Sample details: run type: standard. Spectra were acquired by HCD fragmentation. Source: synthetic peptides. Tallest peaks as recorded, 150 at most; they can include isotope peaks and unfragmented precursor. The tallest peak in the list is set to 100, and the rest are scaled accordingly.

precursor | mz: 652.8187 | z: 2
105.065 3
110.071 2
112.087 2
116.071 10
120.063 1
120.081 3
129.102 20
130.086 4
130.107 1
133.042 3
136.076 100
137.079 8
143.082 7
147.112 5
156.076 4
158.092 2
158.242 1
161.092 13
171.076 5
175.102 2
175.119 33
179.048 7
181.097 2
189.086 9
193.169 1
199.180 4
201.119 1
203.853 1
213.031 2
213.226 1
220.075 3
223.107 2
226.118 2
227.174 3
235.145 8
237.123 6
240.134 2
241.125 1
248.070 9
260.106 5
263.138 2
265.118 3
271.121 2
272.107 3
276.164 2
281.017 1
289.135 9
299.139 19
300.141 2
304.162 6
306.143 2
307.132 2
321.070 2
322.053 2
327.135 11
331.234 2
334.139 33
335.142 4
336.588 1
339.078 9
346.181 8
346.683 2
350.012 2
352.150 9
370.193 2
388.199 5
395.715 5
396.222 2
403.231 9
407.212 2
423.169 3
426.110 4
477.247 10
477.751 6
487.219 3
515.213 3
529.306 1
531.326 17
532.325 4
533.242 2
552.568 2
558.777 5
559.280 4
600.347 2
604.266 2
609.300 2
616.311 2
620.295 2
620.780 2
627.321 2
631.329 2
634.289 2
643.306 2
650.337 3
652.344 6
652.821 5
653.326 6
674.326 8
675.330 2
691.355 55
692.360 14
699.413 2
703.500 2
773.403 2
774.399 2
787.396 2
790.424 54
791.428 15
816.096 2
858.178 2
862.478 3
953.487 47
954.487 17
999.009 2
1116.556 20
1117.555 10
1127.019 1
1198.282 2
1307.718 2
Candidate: STYYVC[Carbamidomethyl]KVER
Assignment confidence: 0.99
Mods: carbamidomethylation on C6 | Monoisotopic mass: 1303.6231 Da | Mass error: -0.2 ppm | Cleavages seen: 9 of 9 | Observed mass: 1303.623 Da | Residues whose order the peaks leave open: none
Annotation:
imm. Y: 136.076
y5: 691.355
y6: 790.424
y7: 953.487
b3-18: 334.139
y1: 175.119
y8: 1116.556
YY-28 internal: 299.139
y7 iso1: 954.487
y4: 531.326
y6 iso1: 791.428
y5 iso1: 692.360
a2: 161.092
YY internal: 327.135
y8 iso1: 1117.555
y7^2: 477.247
b2: 189.086
b3: 352.150
y3: 403.231
C[Carbamidomethyl]K internal: 289.135
YV-28 internal: 235.145
y5-17: 674.326
y5^2: 346.181
imm. Y iso1: 137.079
TY-28 internal: 237.123
y2: 304.162
parent^2 iso1: 653.326
y7^2 iso1: 477.751
VC[Carbamidomethyl]K internal: 388.199
VC[Carbamidomethyl] internal: 260.106
y8^2: 558.777
y6^2: 395.715
parent^2: 652.821
b2-18: 171.076
b3-18 iso1: 335.142
y4 iso1: 532.325
y8^2 iso1: 559.280
TY internal: 265.118
YVC[Carbamidomethyl] internal: 423.169
imm. C(cam): 133.042
b4: 515.213
a4: 487.219
y6-17: 773.403
y1-17: 158.092
YY-28 internal iso1: 300.141
y5^2 iso1: 346.683
y9^2: 609.300
YV internal: 263.138
imm. R-17: 112.087
y5-17 iso1: 675.330